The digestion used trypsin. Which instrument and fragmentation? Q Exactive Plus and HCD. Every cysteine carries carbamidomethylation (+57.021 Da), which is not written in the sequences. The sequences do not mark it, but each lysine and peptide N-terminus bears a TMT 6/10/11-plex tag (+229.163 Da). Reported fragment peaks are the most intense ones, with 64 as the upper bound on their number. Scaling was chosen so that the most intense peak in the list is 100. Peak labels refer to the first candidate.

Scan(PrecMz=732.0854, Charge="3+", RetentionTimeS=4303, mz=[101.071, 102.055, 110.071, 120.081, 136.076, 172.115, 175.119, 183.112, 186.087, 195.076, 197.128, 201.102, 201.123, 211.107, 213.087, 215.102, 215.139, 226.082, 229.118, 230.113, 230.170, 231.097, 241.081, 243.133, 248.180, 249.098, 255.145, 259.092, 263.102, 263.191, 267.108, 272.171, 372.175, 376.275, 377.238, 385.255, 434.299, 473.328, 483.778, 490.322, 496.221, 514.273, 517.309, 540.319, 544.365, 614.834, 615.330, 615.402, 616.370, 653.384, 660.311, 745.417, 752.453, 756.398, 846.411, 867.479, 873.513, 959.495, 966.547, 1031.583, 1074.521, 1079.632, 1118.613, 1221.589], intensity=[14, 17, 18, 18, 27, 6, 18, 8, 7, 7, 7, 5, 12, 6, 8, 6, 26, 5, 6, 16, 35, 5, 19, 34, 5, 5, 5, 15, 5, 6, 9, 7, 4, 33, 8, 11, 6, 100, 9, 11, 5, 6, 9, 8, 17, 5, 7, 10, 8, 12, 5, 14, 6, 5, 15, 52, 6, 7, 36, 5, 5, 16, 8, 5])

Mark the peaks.
473.328: y2
867.479: b5
966.547: b6
230.170: tag ion
243.133: int(LE)
376.275: y1
136.076: immonium Y
215.139: int(LE-CO)
241.081: int(EE-H2O)
120.081: immonium F
102.055: immonium E
544.365: y3
1079.632: b7
259.092: int(EE)
653.384: b3
490.322: b2
615.402: y4
377.238: b1
752.453: b4
215.102: int(VD)
231.097: int(EE-CO)
372.175: int(LEE)

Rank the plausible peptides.
* FIYVDVILEEEAAPK, probability 0.99